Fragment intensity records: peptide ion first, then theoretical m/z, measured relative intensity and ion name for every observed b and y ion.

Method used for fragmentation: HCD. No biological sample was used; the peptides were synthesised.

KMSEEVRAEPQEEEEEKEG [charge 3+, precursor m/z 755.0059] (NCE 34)
260.143=0.42 = b2
333.177=1.00 = y3
462.219=0.33 = y4
530.758=0.33 = b9^2
579.285=0.17 = b10^2
591.262=0.17 = y5
643.314=0.33 = b11^2
707.835=0.42 = b12^2
720.305=0.08 = y6
772.357=0.50 = b13^2
829.879=0.08 = y14^2
836.878=0.58 = b14^2
901.399=0.50 = b15^2
965.920=0.42 = b16^2
1002.437=0.58 = y17^2
1060.509=0.50 = b9
1067.958=0.33 = y18^2
1203.501=0.17 = y10

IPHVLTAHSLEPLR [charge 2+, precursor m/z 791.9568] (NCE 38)
175.119=0.18 = y1
211.144=0.16 = b2
348.203=0.43 = b3
385.256=0.41 = y3
447.271=0.20 = b4
618.359=0.07 = y11^2
627.382=0.10 = y5
686.888=0.17 = y12^2
714.414=0.21 = y6
735.415=0.12 = y13^2
851.473=0.37 = y7
922.510=0.33 = y8
1023.558=0.59 = y9
1136.642=1.00 = y10
1235.711=0.51 = y11
1372.770=0.30 = y12

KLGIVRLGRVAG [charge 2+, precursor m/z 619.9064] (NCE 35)
147.076=0.20 = y2
242.186=0.32 = b2
299.208=0.20 = b3
364.730=0.04 = y7^2
402.246=0.08 = y4
412.292=0.16 = b4
414.264=0.08 = y8^2
459.267=0.24 = y5
470.806=0.04 = y9^2
497.338=1.00 = b9^2
499.317=0.40 = y10^2
511.360=0.08 = b5
546.872=0.20 = b10^2
555.859=0.40 = y11^2
572.352=0.56 = y6
582.390=0.32 = b11^2
667.461=0.12 = b6
827.521=0.12 = y8
837.567=0.04 = b8
997.627=0.20 = y10

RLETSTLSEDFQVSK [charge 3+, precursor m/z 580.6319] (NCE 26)
147.113=0.06 = y1
234.145=0.22 = y2
333.213=0.15 = y3
399.235=0.05 = b3
401.227=0.02 = b7^2
444.743=0.08 = b8^2
461.272=0.08 = y4
470.225=0.10 = y8^2
500.283=0.08 = b4
526.767=0.04 = y9^2
587.315=0.13 = b5
608.340=0.20 = y5
688.362=1.00 = b6
723.367=0.51 = y6
753.875=0.01 = b13^2
801.446=0.48 = b7
852.410=0.41 = y7
888.479=0.10 = b8
939.442=0.98 = y8
1017.521=0.02 = b9
1052.526=0.09 = y9
1132.548=0.09 = b10

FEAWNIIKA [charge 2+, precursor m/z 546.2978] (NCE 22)
218.150=0.28 = y2
277.118=0.65 = b2
331.234=0.09 = y3
348.155=0.15 = b3
408.242=0.02 = y7^2
444.318=0.04 = y4
472.764=0.02 = y8^2
501.774=0.03 = b8^2
534.235=0.03 = b4
558.361=0.12 = y5
648.278=0.02 = b5
744.440=0.21 = y6
761.362=0.12 = b6
815.477=1.00 = y7
874.446=0.19 = b7
944.520=0.16 = y8

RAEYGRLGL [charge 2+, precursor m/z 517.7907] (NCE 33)
132.102=0.47 = y1
189.123=0.68 = y2
228.146=0.08 = b2
302.207=0.16 = y3
357.188=0.57 = b3
367.191=0.99 = b6^2
423.733=0.17 = b7^2
452.243=0.24 = b8^2
515.330=0.17 = y5
520.251=0.25 = b4
577.273=0.24 = b5
678.393=0.75 = y6
807.436=0.51 = y7
878.473=1.00 = y8